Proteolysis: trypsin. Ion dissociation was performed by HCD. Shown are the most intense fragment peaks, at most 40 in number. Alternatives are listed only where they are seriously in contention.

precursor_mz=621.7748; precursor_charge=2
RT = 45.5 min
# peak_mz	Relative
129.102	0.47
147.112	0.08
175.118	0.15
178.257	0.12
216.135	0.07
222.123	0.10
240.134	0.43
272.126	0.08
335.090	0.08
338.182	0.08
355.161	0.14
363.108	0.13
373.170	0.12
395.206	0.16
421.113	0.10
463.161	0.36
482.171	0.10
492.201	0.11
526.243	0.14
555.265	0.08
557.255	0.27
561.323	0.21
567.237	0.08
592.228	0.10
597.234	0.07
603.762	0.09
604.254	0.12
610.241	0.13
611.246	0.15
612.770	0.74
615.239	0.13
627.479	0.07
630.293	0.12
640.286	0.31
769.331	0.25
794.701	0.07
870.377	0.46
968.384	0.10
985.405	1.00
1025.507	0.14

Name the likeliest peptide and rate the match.
#1 EKDTENMGYR (0.99)

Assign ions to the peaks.
y1+ = 175.118, b2-H2O+ = 240.134, y2+ = 338.182, b3-H2O+ = 355.161, b3+ = 373.170, y3+ = 395.206, y4+ = 526.243, y9++ = 557.255, p-H2O++ = 612.770, y5+ = 640.286, y6+ = 769.331, y7+ = 870.377, y8-NH3+ = 968.384, y8+ = 985.405

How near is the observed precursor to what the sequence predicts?
Theory gives m/z 621.7746; the error is then +0.3 ppm.

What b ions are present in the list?
b3.

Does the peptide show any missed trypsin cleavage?
1, on the C-terminal side of K2.

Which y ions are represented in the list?
y1, y2, y3, y4, y5, y6, y7, y8 and y9.